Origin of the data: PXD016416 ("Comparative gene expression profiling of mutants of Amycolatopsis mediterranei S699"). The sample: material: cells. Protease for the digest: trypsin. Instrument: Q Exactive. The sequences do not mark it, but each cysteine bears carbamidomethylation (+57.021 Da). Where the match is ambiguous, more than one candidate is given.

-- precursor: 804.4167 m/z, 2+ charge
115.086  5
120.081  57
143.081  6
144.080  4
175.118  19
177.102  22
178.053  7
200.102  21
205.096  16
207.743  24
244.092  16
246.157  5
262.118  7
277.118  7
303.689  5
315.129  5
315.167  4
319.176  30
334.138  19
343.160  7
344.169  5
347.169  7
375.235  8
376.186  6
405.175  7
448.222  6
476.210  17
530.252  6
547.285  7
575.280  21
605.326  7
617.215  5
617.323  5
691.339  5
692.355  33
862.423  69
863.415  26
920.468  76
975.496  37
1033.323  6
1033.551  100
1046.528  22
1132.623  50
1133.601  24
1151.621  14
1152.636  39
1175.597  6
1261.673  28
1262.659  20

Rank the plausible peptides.
AAGFEVIDLSTESLR (0.99)

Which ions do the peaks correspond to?
115.09 = a2, 120.08 = imm. F, 143.08 = b2, 175.12 = y1, 177.10 = internal-GF-CO, 200.10 = b3, 205.10 = internal-GF, 277.12 = internal-FE, 319.18 = a4, 334.14 = internal-GFE, 347.17 = b4, 375.24 = y3, 376.19 = internal-FEV, 405.18 = internal-AGFE, 476.21 = b5, 547.29 = a6, 575.28 = b6, 605.33 = y5, 692.36 = y6, 920.47 = y8, 1033.55 = y9, 1132.62 = y10, 1261.67 = y11

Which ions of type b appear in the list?
b2, b3, b4, b5 and b6.

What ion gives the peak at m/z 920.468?
m/z: 920.468 | Ion: y8 | Description: the last 8 residues (DLSTESLR), charge 1+

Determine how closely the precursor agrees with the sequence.
-0.9 ppm, based on a calculated m/z of 804.4174.